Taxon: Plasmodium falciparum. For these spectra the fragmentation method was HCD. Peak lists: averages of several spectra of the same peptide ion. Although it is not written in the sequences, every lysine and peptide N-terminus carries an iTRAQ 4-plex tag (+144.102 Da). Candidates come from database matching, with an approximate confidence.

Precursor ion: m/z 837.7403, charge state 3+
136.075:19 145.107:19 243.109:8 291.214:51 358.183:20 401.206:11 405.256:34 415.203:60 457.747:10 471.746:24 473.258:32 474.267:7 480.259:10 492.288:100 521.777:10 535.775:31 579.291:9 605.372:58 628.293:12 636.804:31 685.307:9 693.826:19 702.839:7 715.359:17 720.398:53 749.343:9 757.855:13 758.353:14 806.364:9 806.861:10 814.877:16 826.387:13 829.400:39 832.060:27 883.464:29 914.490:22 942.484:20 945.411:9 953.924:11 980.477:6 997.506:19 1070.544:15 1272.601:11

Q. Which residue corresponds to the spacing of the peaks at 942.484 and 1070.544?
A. That is a gap of 128.060, so it matches glutamine (Q) (residue mass 128.059).

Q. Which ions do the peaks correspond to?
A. 492.29 y3, 415.20 b6²⁺, 605.37 y4, 720.40 y5, 291.21 y1, 829.40 b6, 405.26 y2, 473.26 b3, 636.80 b10²⁺, 535.78 b8²⁺, 883.46 y6, 832.06 precursor-NH3³⁺, 471.75 b7²⁺, 914.49 a7, 942.48 b7, 358.18 b5²⁺, 136.08 Imm-Y, 997.51 y7, 145.11 intact tag, 693.83 b11²⁺, 715.36 b5, 814.88 b13²⁺, 1070.54 b8, 758.35 b12²⁺ 13C, 757.86 b12²⁺, 628.29 b10-NH3²⁺, 1272.60 b10, 953.92 b15²⁺, 806.86 b13-NH3²⁺ 13C, 945.41 b15-NH3²⁺, 806.36 b13-NH3²⁺, 685.31 b11-NH3²⁺, 749.34 b12-NH3²⁺, 579.29 b9²⁺, 243.11 internal NQ, 474.27 b3 13C, 980.48 y7-NH3

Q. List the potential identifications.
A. RGDNQNLQSDNQNYDISNK
Estimated confidence: 99%